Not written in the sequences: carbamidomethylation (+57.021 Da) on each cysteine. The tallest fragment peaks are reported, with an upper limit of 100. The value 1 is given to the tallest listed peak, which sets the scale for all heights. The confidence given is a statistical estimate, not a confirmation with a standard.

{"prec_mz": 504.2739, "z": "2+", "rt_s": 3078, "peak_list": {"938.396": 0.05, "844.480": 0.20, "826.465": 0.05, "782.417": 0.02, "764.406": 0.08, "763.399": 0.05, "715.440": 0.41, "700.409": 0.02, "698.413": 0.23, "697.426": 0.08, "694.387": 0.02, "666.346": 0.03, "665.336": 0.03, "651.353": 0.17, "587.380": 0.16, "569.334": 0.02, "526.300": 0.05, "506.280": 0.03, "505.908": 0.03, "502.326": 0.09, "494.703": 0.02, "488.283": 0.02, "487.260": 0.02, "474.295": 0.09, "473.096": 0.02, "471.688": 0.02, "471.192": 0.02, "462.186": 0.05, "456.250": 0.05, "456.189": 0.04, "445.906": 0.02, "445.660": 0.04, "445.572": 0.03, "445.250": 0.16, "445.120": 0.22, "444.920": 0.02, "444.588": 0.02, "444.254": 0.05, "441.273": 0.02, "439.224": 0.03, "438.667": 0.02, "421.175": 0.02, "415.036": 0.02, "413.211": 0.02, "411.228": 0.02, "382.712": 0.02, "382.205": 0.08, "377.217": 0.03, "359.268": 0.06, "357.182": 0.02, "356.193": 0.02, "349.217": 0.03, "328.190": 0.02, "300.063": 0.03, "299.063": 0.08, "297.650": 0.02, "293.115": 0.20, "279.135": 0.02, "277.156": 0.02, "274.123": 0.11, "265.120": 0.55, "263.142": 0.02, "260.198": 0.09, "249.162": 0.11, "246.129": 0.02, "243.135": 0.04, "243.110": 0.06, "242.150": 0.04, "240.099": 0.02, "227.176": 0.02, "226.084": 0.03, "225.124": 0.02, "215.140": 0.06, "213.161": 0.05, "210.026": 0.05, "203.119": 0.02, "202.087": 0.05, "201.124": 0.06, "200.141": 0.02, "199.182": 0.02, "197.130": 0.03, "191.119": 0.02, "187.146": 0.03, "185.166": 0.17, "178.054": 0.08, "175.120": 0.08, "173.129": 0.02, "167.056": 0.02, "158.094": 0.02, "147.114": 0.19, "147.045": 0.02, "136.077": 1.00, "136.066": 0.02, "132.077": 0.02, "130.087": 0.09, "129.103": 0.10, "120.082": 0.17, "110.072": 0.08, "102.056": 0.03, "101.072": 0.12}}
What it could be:
  YEQLDVLK - high
Chemical formula: C46H74N10O15 | Calculated mass: 1006.5335 Da | Error: -0.3 ppm | Protein: Mesothelin (MSLN, Q13421) | Measured neutral mass: 1006.533 Da | Termini: one end was not made by the enzyme | Order not shown by the fragments: none
Annotation:
m/z 136.08: imm Y
m/z 265.12: a2
m/z 715.44: y6
m/z 698.41: y6-NH3
m/z 293.12: b2
m/z 844.48: y7
m/z 147.11: y1
m/z 185.17: int. VL-CO
m/z 587.38: y5
m/z 101.07: imm Q
m/z 129.10: y1-H2O
m/z 474.30: y4
m/z 260.20: y2
m/z 130.09: y1-NH3
m/z 697.43: y6-H2O
m/z 359.27: y3
m/z 213.16: int. VL
m/z 456.25: int. QLDV
m/z 826.47: y7-H2O
m/z 242.15: int. QL
m/z 102.06: imm E
m/z 349.22: y6-H2O^2
m/z 421.18: b3
m/z 357.18: int. QLD
m/z 328.19: int. LDV
m/z 441.27: int. LDVL

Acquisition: This sample is of Homo sapiens origin. Experimental condition: material: tracheal aspirate; clinical group: intubated premature infant with lung injury. Proteolysis: trypsin. Acquired on Q Exactive with HCD.